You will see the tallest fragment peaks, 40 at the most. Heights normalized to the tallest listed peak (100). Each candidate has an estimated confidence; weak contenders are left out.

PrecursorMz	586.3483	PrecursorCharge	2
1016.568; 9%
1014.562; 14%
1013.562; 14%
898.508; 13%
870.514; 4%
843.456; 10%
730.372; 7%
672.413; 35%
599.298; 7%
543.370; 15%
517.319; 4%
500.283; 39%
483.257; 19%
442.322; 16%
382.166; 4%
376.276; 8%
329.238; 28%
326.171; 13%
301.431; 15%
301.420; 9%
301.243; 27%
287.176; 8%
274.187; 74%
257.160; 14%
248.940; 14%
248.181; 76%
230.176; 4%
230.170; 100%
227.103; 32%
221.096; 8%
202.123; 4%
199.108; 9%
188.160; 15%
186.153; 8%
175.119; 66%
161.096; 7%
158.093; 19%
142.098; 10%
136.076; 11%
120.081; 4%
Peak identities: 175.12: y1 | 274.19: y2 | 500.28: y4 | 730.37: y6 | 843.46: y7 | 329.24: b1 | 442.32: b2 | 543.37: b3 | 672.41: b4 | 898.51: b6 | 158.09: y1-NH3 | 257.16: y2-NH3 | 483.26: y4-NH3 | 301.24: a1 | 870.51: a6 | 199.11: int(EP-CO) | 227.10: int(EP) | 326.17: int(PEV) | 230.17: whole tag
Best candidate: (tmt)-VLTEPEVR [firm]
Mods: a TMT 6/10/11-plex tag on the N-terminus | Elemental formula: C49[13C]4H91N12[15N]O16 | Explained intensity: 68% | Cleavages seen: 6 of 7 | Source protein: Serine/threonine-protein kinase PLK2 (Plk2, P53351) | Organism: Mus musculus | Observed mass: 1170.682 Da | Residues the ladder does not order: P5-E6

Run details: Derived from Mus musculus. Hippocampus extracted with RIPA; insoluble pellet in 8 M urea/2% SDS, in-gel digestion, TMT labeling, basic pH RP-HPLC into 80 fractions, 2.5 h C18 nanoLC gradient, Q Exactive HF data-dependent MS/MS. Sample conditions: run type: fraction series; material: hippocampus; time: 12 months of age; extract: RIPA-insoluble fraction (8 M urea, 2% SDS); tmt mix: wild type and N40K transgenic; fraction: 36. Cleaved with trypsin. Instrument: Q Exactive HF; fragmentation: HCD.